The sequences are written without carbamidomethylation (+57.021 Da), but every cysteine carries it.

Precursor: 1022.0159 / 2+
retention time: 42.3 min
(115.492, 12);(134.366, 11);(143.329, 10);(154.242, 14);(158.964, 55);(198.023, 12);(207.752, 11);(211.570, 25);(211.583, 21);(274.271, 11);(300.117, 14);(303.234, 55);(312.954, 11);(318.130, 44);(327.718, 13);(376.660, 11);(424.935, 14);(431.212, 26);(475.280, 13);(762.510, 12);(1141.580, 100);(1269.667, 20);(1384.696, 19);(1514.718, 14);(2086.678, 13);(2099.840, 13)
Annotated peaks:
y10: 1141.580
y11: 1269.667
y12: 1384.696
b3: 318.130
b4: 431.212
b3-H2O: 300.117
Candidate: TSEIVEDKPVEENLIGDR [90%]
Chemical formula: C86H143N23O34 | Calculated monoisotopic mass: 2042.0168 Da | Explained intensity: 39% | Bonds covered: 5 of 17 | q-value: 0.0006 | Taxon: Synechocystis sp. | Order taken from the database: T1-E3, V5-E6, P9-R18

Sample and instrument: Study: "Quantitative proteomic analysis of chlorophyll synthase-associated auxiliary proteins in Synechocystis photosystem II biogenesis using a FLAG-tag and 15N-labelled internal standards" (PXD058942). The sample was prepared from Synechocystis sp. PCC 6803. Sample details: strain: FLAG-ChlG/ΔchlG/ΔhliC; genotype: FLAG-tagged ChlG, chlG deletion, hliC knockout; material: thylakoid membranes; treatment: high light (300 µmol photons m-2 s-1); time: 2 h high light; medium: BG11; extract: anti-FLAG pulldown of FLAG-ChlG complexes. Cleaved with trypsin. These spectra were measured on Q Exactive HF.